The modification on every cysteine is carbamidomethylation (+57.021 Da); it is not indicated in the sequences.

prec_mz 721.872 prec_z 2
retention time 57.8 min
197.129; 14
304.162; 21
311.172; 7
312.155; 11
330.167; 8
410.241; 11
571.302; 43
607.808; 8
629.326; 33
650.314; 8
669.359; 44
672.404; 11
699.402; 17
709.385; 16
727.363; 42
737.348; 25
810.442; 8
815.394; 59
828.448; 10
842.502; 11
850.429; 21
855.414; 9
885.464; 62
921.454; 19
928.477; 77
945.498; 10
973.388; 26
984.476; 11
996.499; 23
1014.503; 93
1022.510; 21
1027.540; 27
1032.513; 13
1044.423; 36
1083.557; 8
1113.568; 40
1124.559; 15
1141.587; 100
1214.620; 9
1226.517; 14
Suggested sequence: DLTVEGEKPPAMR
Reliability: 99%
Other possibilities: none
PTMs: none; Formula: C61H103N17O21S; Intensity explained: 33%; Bond coverage: 7 of 12; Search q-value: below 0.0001; Protein: Putative transmembrane protein (BN1205_050940, B9QR10); Protein positions: 49-61; Neutral mass: 1441.729 Da; Stretches of unproven order: D1-L2, P9-R13
Labelled peaks:
- b3-H2O, 312.155
- b3, 330.167
- y5, 571.302
- y11^2+, 607.808
- y6, 699.402
- y7-H2O, 810.442
- y7, 828.448
- b8-NH3, 855.414
- y8, 885.464
- y9-H2O, 996.499
- y9, 1014.503
- y10, 1113.568
- y11, 1214.620

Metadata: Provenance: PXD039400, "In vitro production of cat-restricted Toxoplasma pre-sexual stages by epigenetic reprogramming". Organisms in this study: Homo sapiens and Toxoplasma gondii RH. Sample details: strain: RH AP2XII-1 mAID / AP2XI-2 mAID; material: infected human foreskin fibroblast cells; genotype: AP2XII-1 and AP2XI-2 conditional double knockdown (auxin-inducible degron); treatment: indole-3-acetic acid (AP2 depletion); time: 48 h; medium: DMEM with 10% fetal bovine serum. Cleaved with trypsin. MS used: Q Exactive HF.